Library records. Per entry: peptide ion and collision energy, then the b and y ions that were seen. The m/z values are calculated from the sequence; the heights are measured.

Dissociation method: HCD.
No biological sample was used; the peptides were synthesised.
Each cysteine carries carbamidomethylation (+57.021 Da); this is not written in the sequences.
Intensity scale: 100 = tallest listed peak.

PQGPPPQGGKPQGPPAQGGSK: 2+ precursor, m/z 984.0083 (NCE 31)
226.12 17 <b2>
283.14 22 <b3>
291.17 5 <y3>
348.19 28 <y4>
380.19 18 <b4>
476.25 17 <y5>
477.25 15 <b5>
547.28 5 <y6>
644.34 17 <y7>
702.36 10 <b7>
741.39 44 <y8>
745.89 14 <y16++>
746.39 10 <b16++>
759.38 7 <b8>
794.42 50 <y17++>
798.41 50 <y9>
810.42 4 <b17++>
816.40 4 <b9>
842.94 91 <y18++>
871.45 100 <y19++>
926.47 12 <y10>
935.48 5 <y20++>
944.49 44 <b10>
1023.52 94 <y11>
1151.62 7 <y12>
1169.61 11 <b12>
1208.64 11 <y13>
1226.63 15 <b13>
1265.66 25 <y14>
1490.77 28 <y16>
1491.77 23 <b16>
1587.82 40 <y17>
1684.88 7 <y18>
1741.90 9 <y19>

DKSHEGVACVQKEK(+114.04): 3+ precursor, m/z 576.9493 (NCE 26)
261.16 26 <y1>
323.68 13 <y4++>
373.21 16 <y5++>
377.18 29 <b7++>
390.20 11 <y2>
412.70 44 <b8++>
453.23 40 <y6++>
468.22 9 <b4>
488.75 33 <y7++>
492.71 96 <b9++>
518.29 48 <y3>
542.25 54 <b10++>
566.79 16 <y9++>
597.26 9 <b5>
606.28 28 <b11++>
646.35 100 <y4>
654.28 11 <b6>
734.85 44 <b13++>
743.36 48 <y12++>
745.42 74 <y5>
753.35 30 <b7>
824.39 32 <b8>
905.45 35 <y6>
976.49 20 <y7>
984.42 30 <b9>

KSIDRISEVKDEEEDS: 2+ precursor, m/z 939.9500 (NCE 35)
106.05 6 <y1>
216.13 4 <b2>
221.08 13 <y2>
329.22 4 <b3>
350.12 5 <y3>
444.25 23 <b4>
465.26 10 <b8++>
479.16 4 <y4>
514.79 6 <b9++>
578.84 20 <b10++>
600.35 25 <b5>
636.35 45 <b11++>
700.87 46 <b12++>
713.43 19 <b6>
718.33 5 <y12++>
765.39 53 <b13++>
800.46 10 <b7>
829.92 46 <b14++>
851.33 36 <y7>
875.90 7 <y15++>
887.43 77 <b15++>
929.51 100 <b8>
950.39 10 <y8>
1028.57 67 <b9>
1156.67 59 <b10>
1271.70 25 <b11>

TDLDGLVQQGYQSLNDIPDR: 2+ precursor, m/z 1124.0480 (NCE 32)
175.12 21 <y1>
217.08 7 <b2>
290.15 2 <y2>
330.17 4 <b3>
387.20 100 <y3>
445.19 8 <b4>
500.28 41 <y4>
502.21 15 <b5>
615.30 29 <b6>
714.37 9 <b7>
729.35 15 <y6>
842.44 11 <y7>
929.47 20 <y8>
970.48 3 <b9>
1027.51 2 <b10>
1057.53 13 <y9>
1190.57 2 <b11>
1220.59 8 <y10>
1277.61 41 <y11>
1405.67 18 <y12>
1533.73 31 <y13>
1632.80 20 <y14>
1745.88 1 <y15>
1802.90 2 <y16>

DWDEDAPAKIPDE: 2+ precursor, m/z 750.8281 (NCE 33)
148.06 8 <y1>
263.09 21 <y2>
302.11 45 <b2>
360.14 100 <y3>
385.21 3 <y7++>
417.14 26 <b3>
473.22 14 <y4>
546.18 10 <b4>
601.32 7 <y5>
661.21 6 <b5>
672.36 2 <y6>
732.25 11 <b6>
769.41 25 <y7>
900.34 3 <b8>
955.47 4 <y9>
1028.43 2 <b9>
1084.52 3 <y10>
1141.52 20 <b10>
1199.54 5 <y11>

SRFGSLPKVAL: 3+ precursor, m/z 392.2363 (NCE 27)
132.10 16 <y1>
203.14 2 <y2>
244.14 4 <b2>
264.18 38 <y5++>
268.13 4 <b5++>
302.21 2 <y3>
324.68 2 <b6++>
373.20 1 <b7++>
391.21 1 <b3>
430.30 7 <y4>
448.23 7 <b4>
486.78 5 <b9++>
522.30 12 <b10++>
527.36 100 <y5>
535.26 93 <b5>
640.44 1 <y6>
648.35 24 <b6>
873.49 1 <b8>